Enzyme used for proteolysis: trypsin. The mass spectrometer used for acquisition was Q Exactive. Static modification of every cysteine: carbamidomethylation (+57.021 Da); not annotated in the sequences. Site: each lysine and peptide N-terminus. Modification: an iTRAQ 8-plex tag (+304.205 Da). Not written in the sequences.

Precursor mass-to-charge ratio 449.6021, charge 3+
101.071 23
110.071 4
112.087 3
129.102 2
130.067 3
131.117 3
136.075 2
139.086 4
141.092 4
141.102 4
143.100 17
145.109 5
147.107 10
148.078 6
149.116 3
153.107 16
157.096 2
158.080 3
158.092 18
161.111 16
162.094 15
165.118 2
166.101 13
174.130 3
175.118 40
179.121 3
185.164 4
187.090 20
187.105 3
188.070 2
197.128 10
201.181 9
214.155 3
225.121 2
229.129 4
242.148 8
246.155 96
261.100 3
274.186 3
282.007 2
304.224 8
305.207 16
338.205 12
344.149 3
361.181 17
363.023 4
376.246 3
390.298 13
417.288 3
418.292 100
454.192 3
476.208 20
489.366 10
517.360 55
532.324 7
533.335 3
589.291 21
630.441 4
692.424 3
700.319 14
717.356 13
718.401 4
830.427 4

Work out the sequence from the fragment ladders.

Precursor: m/z 449.6021; charge: 3+; neutral mass: 1345.784 Da.

Start at 19.018 (water plus a proton) and follow the y series from the C-terminus:
y1 175.118: +156.100 = R
y2 246.155: +71.037 = A
y3 361.181: +115.026 = perhaps D
y4 476.208: +115.027 = D
y5 589.291: +113.083 = L/I
y6 717.356: +128.065 = Q
y7 830.427: +113.071 = L/I
Subtract the last y ion from the whole peptide (MH+): 516.36 = a mass that would fit L/I + V, after taking off the terminal +304.21

Reading the b ions from the N-terminus, with a proton (1.007) as the start:
b1 418.292: +417.285 = L/I with the terminal +304.21
b2 517.360: +99.068 = V
b3 630.441: +113.081 = L/I

So far the sequence reads LVLQLD(115.026 Da)AR, with masses in place of the unread parts. Each L may be isoleucine.

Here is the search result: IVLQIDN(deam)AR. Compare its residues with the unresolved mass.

115.026: N(deam), 115.027 by calculation
The whole peptide comes to 1345.787 Da, against 1345.784 measured.

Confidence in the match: 0.99
Peak identities: 418.292 [b(1)], 246.155 [y(2)], 517.360 [b(2)], 175.118 [y(1)], 101.071 [Q immonium], 589.291 [y(5)], 476.208 [y(4)], 158.092 [y(1)-NH3], 361.181 [y(3)], 700.319 [y(6)-NH3], 717.356 [y(6)], 390.298 [a(1)], 489.366 [a(2)], 242.148 [internal LQ], 630.441 [b(3)], 229.129 [y(2)-NH3], 830.427 [y(7)], 112.087 [R-NH3 immonium], 214.155 [internal LQ-CO]